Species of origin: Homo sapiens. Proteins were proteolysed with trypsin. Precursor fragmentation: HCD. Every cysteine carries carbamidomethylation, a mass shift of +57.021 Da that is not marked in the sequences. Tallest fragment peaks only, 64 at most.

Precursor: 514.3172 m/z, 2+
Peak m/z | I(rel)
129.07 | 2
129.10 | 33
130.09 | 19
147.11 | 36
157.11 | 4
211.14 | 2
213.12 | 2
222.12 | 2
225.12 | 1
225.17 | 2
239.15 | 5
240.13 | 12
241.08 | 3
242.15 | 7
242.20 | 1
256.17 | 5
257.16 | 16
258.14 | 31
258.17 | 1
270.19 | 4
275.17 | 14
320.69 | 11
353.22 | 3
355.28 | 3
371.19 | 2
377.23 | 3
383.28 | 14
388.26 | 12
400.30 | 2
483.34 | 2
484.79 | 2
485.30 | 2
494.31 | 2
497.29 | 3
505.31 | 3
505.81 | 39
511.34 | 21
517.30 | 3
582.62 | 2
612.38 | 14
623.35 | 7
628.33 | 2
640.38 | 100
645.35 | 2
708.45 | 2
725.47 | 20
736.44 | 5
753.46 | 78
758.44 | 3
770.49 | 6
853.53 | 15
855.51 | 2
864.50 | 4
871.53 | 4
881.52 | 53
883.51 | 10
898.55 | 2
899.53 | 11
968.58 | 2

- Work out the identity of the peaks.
  147.11 [y1], 275.17 [y2], 388.26 [y3], 517.30 [y4], 645.35 [y5], 758.44 [y6], 871.53 [y7], 270.19 [b2], 383.28 [b3], 511.34 [b4], 256.17 [b4^2], 640.38 [b5], 320.69 [b5^2], 753.46 [b6], 377.23 [b6^2], 881.52 [b7], 129.10 [y1-H2O], 130.09 [y1-NH3], 257.16 [y2-H2O], 258.14 [y2-NH3], 628.33 [y5-NH3], 494.31 [b4-NH3], 623.35 [b5-NH3], 736.44 [b6-NH3], 864.50 [b7-NH3], 242.20 [a2], 355.28 [a3], 483.34 [a4], 612.38 [a5], 725.47 [a6], 853.53 [a7], 505.31 [p-H2O^2], 505.81 [p-NH3^2], 242.15 [IQ internal], 371.19 [IQE internal]

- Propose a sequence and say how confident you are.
  RIIQELQK
Probability: 99%

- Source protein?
  Probable tubulin polyglutamylase TTLL2 (TTLL2, Q9BWV7), residues 578 to 585.